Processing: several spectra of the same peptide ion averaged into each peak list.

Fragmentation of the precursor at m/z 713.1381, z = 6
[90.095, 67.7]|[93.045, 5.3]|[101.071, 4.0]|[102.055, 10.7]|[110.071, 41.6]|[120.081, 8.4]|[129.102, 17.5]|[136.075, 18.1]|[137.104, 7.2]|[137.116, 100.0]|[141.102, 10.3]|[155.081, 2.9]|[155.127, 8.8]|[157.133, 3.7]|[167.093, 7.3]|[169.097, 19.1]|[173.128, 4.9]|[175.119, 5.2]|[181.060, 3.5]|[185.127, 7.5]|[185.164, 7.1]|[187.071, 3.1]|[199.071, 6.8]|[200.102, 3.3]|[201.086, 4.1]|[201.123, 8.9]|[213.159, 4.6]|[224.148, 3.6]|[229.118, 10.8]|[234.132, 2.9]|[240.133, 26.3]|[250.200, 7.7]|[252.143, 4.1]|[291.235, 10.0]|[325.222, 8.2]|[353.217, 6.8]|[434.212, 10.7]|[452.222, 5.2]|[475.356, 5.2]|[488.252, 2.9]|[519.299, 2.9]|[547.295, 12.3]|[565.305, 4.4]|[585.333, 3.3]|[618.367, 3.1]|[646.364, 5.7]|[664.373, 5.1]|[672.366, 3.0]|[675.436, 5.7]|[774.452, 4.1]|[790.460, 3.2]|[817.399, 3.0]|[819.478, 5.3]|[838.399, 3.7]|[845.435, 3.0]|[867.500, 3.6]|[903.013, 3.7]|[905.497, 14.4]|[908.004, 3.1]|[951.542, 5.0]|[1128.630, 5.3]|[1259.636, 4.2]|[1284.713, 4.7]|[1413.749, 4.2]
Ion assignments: 175.119 -> y1 +R, 585.333 -> y5, 672.366 -> y6 +S, 201.123 -> b2 +SI, 173.128 -> a2, 102.055 -> imm E, 110.071 -> imm H, 120.081 -> imm F
Best match: SIHDDDDDHDHAEKSDEDHHHGDFN(deam)MHLWLSPEIAR
Match confidence: 60%

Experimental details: Source species: Escherichia coli. Fragmented by HCD.